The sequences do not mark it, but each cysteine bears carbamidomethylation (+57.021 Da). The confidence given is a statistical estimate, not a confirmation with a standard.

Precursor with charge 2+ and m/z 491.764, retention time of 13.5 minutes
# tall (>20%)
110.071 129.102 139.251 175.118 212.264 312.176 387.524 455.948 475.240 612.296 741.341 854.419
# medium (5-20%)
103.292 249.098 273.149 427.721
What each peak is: 175.118 is y1+ +R; 312.176 is y2+ +H; 475.240 is y3+ +Y; 612.296 is y4+ +H; 741.341 is y5+ +E; 854.419 is y6+ +L; 427.721 is y6++; 110.071 is Imm-H
Best hit: KLEHYHR - 0.99
Formula: C44H67N15O11
Share of listed intensity explained: 57%
Cleavages seen: 6 of 6
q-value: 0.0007
Order not shown by the fragments: none

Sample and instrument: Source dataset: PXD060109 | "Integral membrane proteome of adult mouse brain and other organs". Organism of origin: Mus musculus. Experimental condition: genotype: wild type; material: intestine; extract: integral membrane fraction (carbonate-extracted); time: adult. The sample was digested using trypsin.